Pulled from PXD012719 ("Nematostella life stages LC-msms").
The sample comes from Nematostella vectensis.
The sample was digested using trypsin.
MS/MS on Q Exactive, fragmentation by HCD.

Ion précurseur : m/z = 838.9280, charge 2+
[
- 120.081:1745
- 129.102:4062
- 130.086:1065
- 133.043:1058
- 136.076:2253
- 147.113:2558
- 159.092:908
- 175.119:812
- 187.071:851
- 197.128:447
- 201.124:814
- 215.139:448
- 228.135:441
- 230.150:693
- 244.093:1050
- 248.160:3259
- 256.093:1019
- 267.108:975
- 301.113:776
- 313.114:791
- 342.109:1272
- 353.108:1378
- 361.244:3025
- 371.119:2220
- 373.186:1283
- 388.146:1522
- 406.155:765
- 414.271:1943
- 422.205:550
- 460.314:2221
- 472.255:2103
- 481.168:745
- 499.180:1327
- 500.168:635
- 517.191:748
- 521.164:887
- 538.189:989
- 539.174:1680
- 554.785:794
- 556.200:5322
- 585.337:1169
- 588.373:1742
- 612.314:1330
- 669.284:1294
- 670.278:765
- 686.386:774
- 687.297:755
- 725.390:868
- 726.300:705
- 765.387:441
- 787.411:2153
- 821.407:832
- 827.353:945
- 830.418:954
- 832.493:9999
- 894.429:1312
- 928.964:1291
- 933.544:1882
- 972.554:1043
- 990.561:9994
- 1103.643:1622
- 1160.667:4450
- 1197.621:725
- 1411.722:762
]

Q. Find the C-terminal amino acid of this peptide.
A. The residue is lysine (K).

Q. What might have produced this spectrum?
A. EGSDQGLGTPFGAVITK (99%)

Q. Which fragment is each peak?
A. 832.493 -> y8; 990.561 -> y10; 556.200 -> b6-H2O; 1160.667 -> y12; 129.102 -> y1-H2O; 248.160 -> y2; 361.244 -> y3; 147.113 -> y1; 460.314 -> y4; 371.119 -> b4-H2O; 472.255 -> PFGAV internal; 933.544 -> y9; 120.081 -> immonium F; 588.373 -> y6; 1103.643 -> y11; 388.146 -> GSDQ internal; 499.180 -> b5-H2O; 669.284 -> b7-H2O; 373.186 -> PFGA internal; 585.337 -> PFGAVI internal; 130.086 -> y1-NH3; 244.093 -> DQ internal; 972.554 -> y10-H2O; 256.093 -> b3-H2O; 830.418 -> parent-NH3²⁺; 827.353 -> b9-H2O; 187.071 -> b2; 301.113 -> DQG internal; 687.297 -> b7; 517.191 -> b5; 726.300 -> b8-H2O; 230.150 -> y2-H2O; 500.168 -> b5-NH3; 215.139 -> IT internal; 197.128 -> IT-H2O internal; 228.135 -> GLG internal

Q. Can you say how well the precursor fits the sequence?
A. The mass error is -0.2 ppm, as the calculated m/z is 838.9281.

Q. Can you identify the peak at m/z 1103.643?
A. Ion y11 is the peak at m/z 1103.643: the last 11 residues (LGTPFGAVITK), charge 1+.

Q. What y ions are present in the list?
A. y1, y2, y3, y4, y6, y8, y9, y10, y11 and y12.